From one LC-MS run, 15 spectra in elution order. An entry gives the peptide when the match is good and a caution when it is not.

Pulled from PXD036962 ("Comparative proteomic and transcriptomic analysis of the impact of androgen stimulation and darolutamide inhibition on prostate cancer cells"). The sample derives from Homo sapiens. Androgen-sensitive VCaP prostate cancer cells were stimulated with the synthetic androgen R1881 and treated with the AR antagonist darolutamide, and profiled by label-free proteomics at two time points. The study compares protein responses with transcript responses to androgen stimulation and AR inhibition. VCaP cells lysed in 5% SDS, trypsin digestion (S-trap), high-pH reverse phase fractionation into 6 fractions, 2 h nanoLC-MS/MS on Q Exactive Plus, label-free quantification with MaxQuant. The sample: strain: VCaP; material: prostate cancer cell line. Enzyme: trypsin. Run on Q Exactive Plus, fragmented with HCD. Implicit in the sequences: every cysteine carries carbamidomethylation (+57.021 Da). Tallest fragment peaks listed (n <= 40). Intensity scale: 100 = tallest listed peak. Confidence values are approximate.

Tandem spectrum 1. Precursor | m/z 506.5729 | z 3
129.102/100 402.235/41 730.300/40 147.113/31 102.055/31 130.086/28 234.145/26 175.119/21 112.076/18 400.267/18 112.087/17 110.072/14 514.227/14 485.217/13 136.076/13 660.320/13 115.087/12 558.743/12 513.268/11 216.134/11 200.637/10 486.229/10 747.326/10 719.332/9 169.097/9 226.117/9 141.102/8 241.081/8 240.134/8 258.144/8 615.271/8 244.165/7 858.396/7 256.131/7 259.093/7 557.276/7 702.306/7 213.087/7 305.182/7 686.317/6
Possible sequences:
* (+27.99)-AREETDKEEPASK	85%
* something else	15%
Theoretical neutral mass: 1516.7005 Da
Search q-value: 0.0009
From protein: Lupus La protein (SSB, P05455)
Species: Homo sapiens
Measured neutral mass: 1516.697 Da
Residues whose order the peaks leave open: A1-E4
Assigned peaks: 129.102 [y1-H2O+] | 402.235 [y4+] | 730.300 [b6+] | 147.113 [y1+] | 102.055 [E immonium] | 130.086 [y1-NH3+] | 234.145 [y2+] | 112.087 [R-NH3 immonium] | 514.227 [b4+] | 485.217 [b8-H2O++] | 660.320 [y6+] | 558.743 [b9++] | 513.268 [y5-H2O+] | 216.134 [y2-H2O+] | 486.229 [a4+] | 169.097 [internal-PA] | 141.102 [internal-PA-CO] | 241.081 [internal-EE-H2O] | 240.134 [internal-KE-H2O] | 258.144 [internal-KE] | 615.271 [b5+] | 858.396 [b7+] | 256.131 [internal-PAS] | 259.093 [internal-EE] | 702.306 [a6+] | 305.182 [y3+]

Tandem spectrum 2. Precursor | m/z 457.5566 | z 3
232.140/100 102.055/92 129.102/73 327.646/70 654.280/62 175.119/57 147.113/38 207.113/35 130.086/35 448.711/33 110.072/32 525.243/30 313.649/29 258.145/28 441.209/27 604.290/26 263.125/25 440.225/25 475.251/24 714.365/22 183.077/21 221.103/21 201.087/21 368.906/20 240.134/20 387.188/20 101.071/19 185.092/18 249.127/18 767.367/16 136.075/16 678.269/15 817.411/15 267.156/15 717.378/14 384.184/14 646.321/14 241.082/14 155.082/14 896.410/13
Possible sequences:
* QRE(-18.01)EEIEAQEK	40%
* QREE(-18.01)EIEAQEK	40%
* QREEE(-18.01)IEAQEK	5%
* something else	15%
The fragments leave the site open.
From protein: DnaJ homolog subfamily C member 8 (DNAJC8, O75937)
Species: Homo sapiens
Measured neutral mass: 1369.648 Da
Assigned peaks for the leading candidate: 102.055 [E immonium] | 129.102 [y1-H2O+] | 327.646 [b5++] | 654.280 [b5+] | 147.113 [y1+] | 130.086 [y1-NH3+] | 448.711 [b7++] | 525.243 [b4+] | 258.145 [y2-H2O+] | 604.290 [y5+] | 263.125 [b4++] | 475.251 [y4+] | 183.077 [internal-EA-H2O] | 201.087 [internal-EA] | 387.188 [y3-NH3+] | 101.071 [a1+] | 767.367 [b6+] | 267.156 [b2-H2O+] | 717.378 [y6+] | 384.184 [b6++] | 241.082 [internal-E(-18.01)E] | 896.410 [b7+]

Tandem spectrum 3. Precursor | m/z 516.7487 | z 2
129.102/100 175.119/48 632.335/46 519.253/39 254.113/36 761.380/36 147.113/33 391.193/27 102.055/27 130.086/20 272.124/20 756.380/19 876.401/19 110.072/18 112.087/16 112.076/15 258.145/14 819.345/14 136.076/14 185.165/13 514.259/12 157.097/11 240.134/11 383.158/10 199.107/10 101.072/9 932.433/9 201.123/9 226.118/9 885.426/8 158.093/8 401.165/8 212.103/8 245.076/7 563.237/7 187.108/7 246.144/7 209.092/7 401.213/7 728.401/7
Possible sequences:
* (+27.99)-KDELQSER	90%
Theoretical neutral mass: 1031.4884 Da
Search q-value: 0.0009
From protein: Structural maintenance of chromosomes protein 3 (SMC3, Q9UQE7)
Species: Homo sapiens
Measured neutral mass: 1031.483 Da
Residues whose order the peaks leave open: S6-E7
Assigned peaks: 129.102 [a1+] | 175.119 [y1+] | 632.335 [y5+] | 519.253 [y4+] | 254.113 [b2-H2O+] | 761.380 [y6+] | 391.193 [y3+] | 102.055 [E immonium] | 272.124 [b2+] | 876.401 [y7+] | 112.087 [R-NH3 immonium] | 157.097 [b1+] | 383.158 [b3-H2O+] | 101.072 [Q immonium] | 158.093 [y1-NH3+] | 401.165 [b3+] | 245.076 [internal-DE]

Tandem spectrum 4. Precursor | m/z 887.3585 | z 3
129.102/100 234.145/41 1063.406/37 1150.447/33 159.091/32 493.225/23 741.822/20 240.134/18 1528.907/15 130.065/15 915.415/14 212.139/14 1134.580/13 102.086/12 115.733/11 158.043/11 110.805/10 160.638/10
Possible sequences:
* KM(+15.99)ESEEDSNWEKSPDNEDSGDSK with an M+1 precursor	55%
* KMESEEDSNW(+15.99)EKSPDNEDSGDSK with an M+1 precursor	5%
* something else	40%
The fragments leave the site open.
Measured neutral mass: 2659.054 Da (M+1 peak)
Assigned peaks for the leading candidate: 129.102 [y1-H2O+] | 234.145 [y2+] | 1063.406 [y10+] | 1150.447 [y11+] | 159.091 [W immonium] | 493.225 [y5+] | 212.139 [b2-CH4SO+]

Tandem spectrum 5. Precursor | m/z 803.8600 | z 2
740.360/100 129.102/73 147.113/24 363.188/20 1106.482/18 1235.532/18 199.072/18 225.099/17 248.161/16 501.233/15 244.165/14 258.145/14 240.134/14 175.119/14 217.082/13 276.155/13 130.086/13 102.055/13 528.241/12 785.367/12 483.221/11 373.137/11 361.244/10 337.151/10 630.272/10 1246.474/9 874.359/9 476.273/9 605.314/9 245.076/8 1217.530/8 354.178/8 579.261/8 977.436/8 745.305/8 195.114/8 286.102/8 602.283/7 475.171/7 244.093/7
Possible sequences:
* (+27.99)-SQKEEDEQEDLTK	85%
* something else	15%
Theoretical neutral mass: 1605.7006 Da
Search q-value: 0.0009
From protein: SWI/SNF complex subunit SMARCC1 (SMARCC1, Q92922)
Species: Homo sapiens
Measured neutral mass: 1605.705 Da
Residues whose order the peaks leave open: S1-Q2, E7-Q8
Assigned peaks: 129.102 [y1-H2O+] | 147.113 [y1+] | 1106.482 [y9+] | 1235.532 [y10+] | 248.161 [y2+] | 501.233 [b4+] | 130.086 [y1-NH3+] | 102.055 [E immonium] | 483.221 [b4-H2O+] | 373.137 [internal-DEQ] | 361.244 [y3+] | 630.272 [b5+] | 1246.474 [b10+] | 476.273 [y4+] | 605.314 [y5+] | 1217.530 [y10-H2O+] | 354.178 [b3-H2O+] | 977.436 [y8+] | 745.305 [b6+] | 602.283 [a5+] | 244.093 [b2+]

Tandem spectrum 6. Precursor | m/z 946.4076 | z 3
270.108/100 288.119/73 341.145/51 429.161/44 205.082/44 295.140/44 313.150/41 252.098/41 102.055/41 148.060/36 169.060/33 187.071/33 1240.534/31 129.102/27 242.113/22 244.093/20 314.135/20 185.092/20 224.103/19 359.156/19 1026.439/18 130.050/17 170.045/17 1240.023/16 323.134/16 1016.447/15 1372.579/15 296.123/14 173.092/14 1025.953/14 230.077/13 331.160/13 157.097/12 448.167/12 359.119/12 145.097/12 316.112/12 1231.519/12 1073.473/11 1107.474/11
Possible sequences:
* EGTAPSEN(+0.98)GETKAEEAQKTESVDNEGE	90%
Theoretical neutral mass: 2836.2006 Da
From protein: High mobility group nucleosome-binding domain-containing protein 3 (HMGN3, Q15651)
Species: Homo sapiens
Measured neutral mass: 2836.201 Da
Residues whose order the peaks leave open: E1-G2, P5-N8, G9-Q17, K18-D23, N24-E25
Assigned peaks: 270.108 [b3-H2O+] | 288.119 [b3+] | 341.145 [b4-H2O+] | 429.161 [internal-PSEN(+0.98)] | 205.082 [y2+] | 102.055 [a1+] | 148.060 [y1+] | 169.060 [b2-H2O+] | 187.071 [b2+] | 1240.534 [y23++ M+1] | 244.093 [internal-NE] | 314.135 [internal-PSE] | 185.092 [internal-PS] | 359.156 [b4+] | 130.050 [y1-H2O+] | 1240.023 [y23++] | 296.123 [internal-PSE-H2O] | 173.092 [internal-TA] | 1025.953 [y19++] | 230.077 [internal-DN] | 331.160 [a4+] | 157.097 [internal-PS-CO] | 448.167 [y4+] | 359.119 [internal-DNE] | 145.097 [internal-TA-CO] | 316.112 [y3-H2O+] | 1231.519 [y23-NH3++] | 1107.474 [y10+]

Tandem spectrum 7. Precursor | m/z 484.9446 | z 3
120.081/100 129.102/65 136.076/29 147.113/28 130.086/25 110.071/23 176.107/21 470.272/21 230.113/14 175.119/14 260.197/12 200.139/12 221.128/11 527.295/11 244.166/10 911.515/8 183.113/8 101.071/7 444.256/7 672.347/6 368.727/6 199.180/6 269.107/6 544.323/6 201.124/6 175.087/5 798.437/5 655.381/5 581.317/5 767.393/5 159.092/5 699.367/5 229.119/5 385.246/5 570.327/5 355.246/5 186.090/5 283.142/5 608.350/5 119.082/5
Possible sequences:
* RVVN(+0.98)GKVEYFLK	99%
Theoretical neutral mass: 1451.8137 Da
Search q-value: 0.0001
From protein: Chromobox protein homolog 3 (CBX3, Q13185)
Species: Homo sapiens
Measured neutral mass: 1451.812 Da
Residues whose order the peaks leave open: R1-V3, Y9-F10
Assigned peaks: 120.081 [b2-NH3++] | 129.102 [y1-H2O+] | 136.076 [Y immonium] | 147.113 [y1+] | 130.086 [y1-NH3+] | 470.272 [b4+] | 260.197 [y2+] | 527.295 [b5+] | 368.727 [b7-H2O++] | 201.124 [internal-VE-CO] | 798.437 [y6+] | 655.381 [b6+] | 699.367 [y5+] | 229.119 [internal-VE] | 570.327 [y4+] | 355.246 [b3+]

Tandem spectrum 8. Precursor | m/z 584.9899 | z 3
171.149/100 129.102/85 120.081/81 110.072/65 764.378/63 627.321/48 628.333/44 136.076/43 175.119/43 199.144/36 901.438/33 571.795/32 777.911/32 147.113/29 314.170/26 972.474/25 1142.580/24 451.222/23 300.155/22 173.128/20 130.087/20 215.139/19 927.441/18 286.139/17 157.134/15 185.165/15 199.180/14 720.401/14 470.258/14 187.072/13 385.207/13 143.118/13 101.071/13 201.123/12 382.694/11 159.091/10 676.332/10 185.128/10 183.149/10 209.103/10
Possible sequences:
* VVDAILGLAHHGN(-17.03)GQLR	55%
* VVDAILGLAHHGNGQ(-17.03)LR	15%
* something else	30%
The fragments leave the site open.
Measured neutral mass: 1751.948 Da
Assigned peaks for the leading candidate: 171.149 [a2+] | 110.072 [H immonium] | 764.378 [y7+] | 627.321 [y6+] | 628.333 [y12++] | 175.119 [y1+] | 199.144 [b2+] | 901.438 [y8+] | 571.795 [y11++] | 777.911 [y15++] | 314.170 [b3+] | 972.474 [y9+] | 1142.580 [y11+] | 451.222 [y8++] | 300.155 [internal-DAI] | 286.139 [internal-VDA] | 157.134 [internal-AI-CO] | 720.401 [y14++] | 187.072 [internal-DA] | 385.207 [b4+] | 101.071 [Q immonium] | 382.694 [y7++] | 185.128 [internal-AI] | 209.103 [internal-AH]

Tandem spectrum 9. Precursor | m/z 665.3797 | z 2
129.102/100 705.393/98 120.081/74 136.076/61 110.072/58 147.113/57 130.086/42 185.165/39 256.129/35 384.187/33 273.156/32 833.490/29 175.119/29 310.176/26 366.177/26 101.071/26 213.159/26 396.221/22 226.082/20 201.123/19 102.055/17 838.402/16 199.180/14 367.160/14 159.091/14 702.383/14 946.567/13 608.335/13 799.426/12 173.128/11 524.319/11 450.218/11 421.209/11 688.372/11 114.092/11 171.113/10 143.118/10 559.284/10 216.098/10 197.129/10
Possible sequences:
* (+27.99)-LNQLKPGLQYK	85%
* something else	15%
Theoretical neutral mass: 1328.7452 Da
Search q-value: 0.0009
From protein: Interleukin enhancer-binding factor 3 (ILF3, Q12906)
Species: Homo sapiens
Measured neutral mass: 1328.745 Da
Residues whose order the peaks leave open: L1-N2, G7-Q9
Assigned peaks: 129.102 [y1-H2O+] | 705.393 [y6+] | 136.076 [Y immonium] | 147.113 [y1+] | 130.086 [y1-NH3+] | 256.129 [b2+] | 384.187 [b3+] | 833.490 [y7+] | 310.176 [y2+] | 366.177 [b3-H2O+] | 101.071 [Q immonium] | 396.221 [internal-PGLQ] | 367.160 [b3-NH3+] | 946.567 [y8+] | 608.335 [y5+] | 421.209 [y3-NH3+] | 688.372 [y6-NH3+] | 114.092 [a1+] | 171.113 [internal-GL] | 143.118 [internal-GL-CO] | 559.284 [internal-PGLQY]

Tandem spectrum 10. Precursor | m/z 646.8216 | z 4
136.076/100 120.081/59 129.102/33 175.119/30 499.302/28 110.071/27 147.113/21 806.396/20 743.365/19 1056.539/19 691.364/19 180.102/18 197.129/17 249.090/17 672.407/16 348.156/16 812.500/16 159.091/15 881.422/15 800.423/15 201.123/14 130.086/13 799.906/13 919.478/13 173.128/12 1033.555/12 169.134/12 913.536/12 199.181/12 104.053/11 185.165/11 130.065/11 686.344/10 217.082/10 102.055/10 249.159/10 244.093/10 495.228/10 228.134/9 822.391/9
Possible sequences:
* TM(+15.99)VFPVMYLNESVHIDKETASR with an M+1 precursor	99%
Theoretical neutral mass: 2582.2509 Da
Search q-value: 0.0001
From protein: Lysosome membrane protein 2 (SCARB2, Q14108)
Species: Homo sapiens
Measured neutral mass: 2583.257 Da (M+1 peak)
Residues whose order the peaks leave open: T1-M2, P5-M7, E11-V13, K17-S21
Assigned peaks: 136.076 [Y immonium] | 120.081 [F immonium] | 175.119 [y1+] | 110.071 [H immonium] | 806.396 [y7+] | 743.365 [y13++] | 1056.539 [y9+] | 691.364 [y6+] | 197.129 [internal-PV] | 249.090 [b2+] | 348.156 [b3+] | 799.906 [y14++] | 919.478 [y8+] | 169.134 [internal-PV-CO] | 104.053 [M immonium] | 686.344 [y12++] | 217.082 [internal-ES] | 102.055 [E immonium] | 244.093 [internal-NE] | 495.228 [b4+] | 228.134 [internal-LN] | 822.391 [b7+]

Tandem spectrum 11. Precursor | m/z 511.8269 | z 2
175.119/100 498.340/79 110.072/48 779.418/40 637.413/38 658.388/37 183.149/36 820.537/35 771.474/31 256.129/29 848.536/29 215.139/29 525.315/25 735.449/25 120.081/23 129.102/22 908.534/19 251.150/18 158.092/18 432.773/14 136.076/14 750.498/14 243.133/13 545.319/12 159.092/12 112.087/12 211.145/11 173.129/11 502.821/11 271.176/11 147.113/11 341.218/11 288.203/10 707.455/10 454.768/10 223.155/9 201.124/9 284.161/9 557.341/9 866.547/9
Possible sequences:
* (+27.99)-LNIRPLLR	85%
* something else	15%
Theoretical neutral mass: 1021.6396 Da
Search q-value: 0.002
From protein: 116 kDa U5 small nuclear ribonucleoprotein component (EFTUD2, Q15029)
Species: Homo sapiens
Measured neutral mass: 1021.639 Da
Residues whose order the peaks leave open: L1-N2, I3-R4, P5-L6
Assigned peaks: 175.119 [y1+] | 498.340 [y4+] | 637.413 [y5-NH3+] | 183.149 [internal-PL-CO] | 820.537 [a7+] | 256.129 [b2+] | 848.536 [b7+] | 525.315 [b4+] | 735.449 [b6+] | 158.092 [y1-NH3+] | 432.773 [y7-NH3++] | 750.498 [y6-NH3+] | 112.087 [R-NH3 immonium] | 211.145 [internal-PL] | 502.821 [prec-H2O++] | 271.176 [y2-NH3+] | 341.218 [a3+] | 288.203 [y2+] | 707.455 [a6+]

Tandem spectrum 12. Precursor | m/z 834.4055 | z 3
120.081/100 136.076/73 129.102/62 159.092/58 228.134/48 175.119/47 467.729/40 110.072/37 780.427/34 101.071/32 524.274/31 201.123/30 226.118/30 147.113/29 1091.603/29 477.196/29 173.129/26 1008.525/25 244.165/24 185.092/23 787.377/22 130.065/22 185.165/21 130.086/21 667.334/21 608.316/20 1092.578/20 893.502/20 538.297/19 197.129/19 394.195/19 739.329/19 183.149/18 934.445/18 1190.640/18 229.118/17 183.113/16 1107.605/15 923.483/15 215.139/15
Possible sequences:
* INWAM(+15.99)EDKQEMVDIIETVYR with an M+2 precursor	60%
* INWAMEDKQEM(+15.99)VDIIETVYR with an M+2 precursor	25%
* something else	15%
The fragments leave the site open.
From protein: Thioredoxin-like protein 4A (TXNL4A, P83876)
Species: Homo sapiens
Measured neutral mass: 2500.195 Da (M+2 peak)
Assigned peaks for the leading candidate: 136.076 [Y immonium] | 159.092 [W immonium] | 228.134 [b2+] | 175.119 [y1+] | 780.427 [y6+] | 101.071 [Q immonium] | 1008.525 [y8+] | 667.334 [y5+] | 893.502 [y7+] | 538.297 [y4+] | 934.445 [y15++] | 1107.605 [y9+]

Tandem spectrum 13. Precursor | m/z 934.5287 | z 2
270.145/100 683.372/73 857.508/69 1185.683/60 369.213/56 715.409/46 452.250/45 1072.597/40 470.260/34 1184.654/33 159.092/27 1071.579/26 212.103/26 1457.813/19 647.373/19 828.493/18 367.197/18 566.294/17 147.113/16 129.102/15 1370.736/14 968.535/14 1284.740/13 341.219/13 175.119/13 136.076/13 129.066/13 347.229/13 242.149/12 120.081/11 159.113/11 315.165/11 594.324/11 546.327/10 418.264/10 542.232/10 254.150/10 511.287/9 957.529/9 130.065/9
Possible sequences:
* (+27.99)-LQVTNVLSQPLTQATVK	90%
Theoretical neutral mass: 1867.0415 Da
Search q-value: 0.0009
From protein: Dolichyl-diphosphooligosaccharide--protein glycosyltransferase subunit 2 (RPN2, P04844)
Species: Homo sapiens
Measured neutral mass: 1867.043 Da
Residues whose order the peaks leave open: L1-Q2, S8-Q9, P10-L11, T15-V16
Assigned peaks: 270.145 [b2+] | 683.372 [b6+] | 857.508 [y8+] | 1185.683 [y11+] | 369.213 [b3+] | 452.250 [b4-H2O+] | 1072.597 [y10+] | 470.260 [b4+] | 647.373 [y6+] | 566.294 [b5-H2O+] | 147.113 [y1+] | 129.102 [y1-H2O+] | 968.535 [y9-NH3+] | 1284.740 [y12+] | 341.219 [a3+] | 347.229 [y3+] | 242.149 [a2+] | 315.165 [internal-VTN] | 546.327 [y5+] | 418.264 [y4+] | 511.287 [internal-PLTQA]

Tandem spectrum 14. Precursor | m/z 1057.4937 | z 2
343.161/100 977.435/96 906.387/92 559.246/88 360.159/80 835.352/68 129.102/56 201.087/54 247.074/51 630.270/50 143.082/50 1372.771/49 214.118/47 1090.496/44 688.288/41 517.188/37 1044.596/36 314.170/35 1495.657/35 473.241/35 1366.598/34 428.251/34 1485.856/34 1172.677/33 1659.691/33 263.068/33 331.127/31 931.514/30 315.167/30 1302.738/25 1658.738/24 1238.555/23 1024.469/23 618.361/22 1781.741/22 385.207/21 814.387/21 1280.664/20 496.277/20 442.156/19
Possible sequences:
* AAAEIYEEFLAAFEGSD(-18.01)GNK	65%
* AAAEIYEEFLAAFEGS(-18.01)DGNK	20%
The fragments leave the site open.
From protein: U2 snRNP-associated SURP motif-containing protein (U2SURP, O15042)
Species: Homo sapiens
Measured neutral mass: 2112.973 Da
Assigned peaks for the leading candidate: 343.161 [b4+] | 977.435 [y10+] | 906.387 [y9+] | 559.246 [y6+] | 835.352 [y8+] | 129.102 [y1-H2O+] | 201.087 [internal-AE] | 143.082 [b2+] | 214.118 [b3+] | 1090.496 [y11+] | 688.288 [y7+] | 314.170 [internal-AEI] | 1495.657 [y14+] | 315.167 [a4+] | 1658.738 [y15+] | 1024.469 [b9+] | 385.207 [internal-AAEI]

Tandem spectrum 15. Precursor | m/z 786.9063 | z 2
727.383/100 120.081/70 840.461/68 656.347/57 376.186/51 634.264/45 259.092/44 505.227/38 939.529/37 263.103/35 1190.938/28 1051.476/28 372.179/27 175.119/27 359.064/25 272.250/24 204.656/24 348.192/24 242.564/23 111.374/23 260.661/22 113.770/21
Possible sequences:
* (+27.99)-SFLEEVLASGLHSR	90%
Theoretical neutral mass: 1571.7944 Da
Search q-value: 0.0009
From protein: Vacuolar protein sorting-associated protein 45 (VPS45, Q9NRW7)
Species: Homo sapiens
Measured neutral mass: 1571.798 Da
Residues whose order the peaks leave open: S1-F2, S9-S13
Assigned peaks: 727.383 [y7+] | 120.081 [F immonium] | 840.461 [y8+] | 656.347 [y6+] | 376.186 [b3+] | 634.264 [b5+] | 259.092 [internal-EE] | 505.227 [b4+] | 939.529 [y9+] | 263.103 [b2+] | 372.179 [internal-LEE] | 175.119 [y1+] | 348.192 [a3+]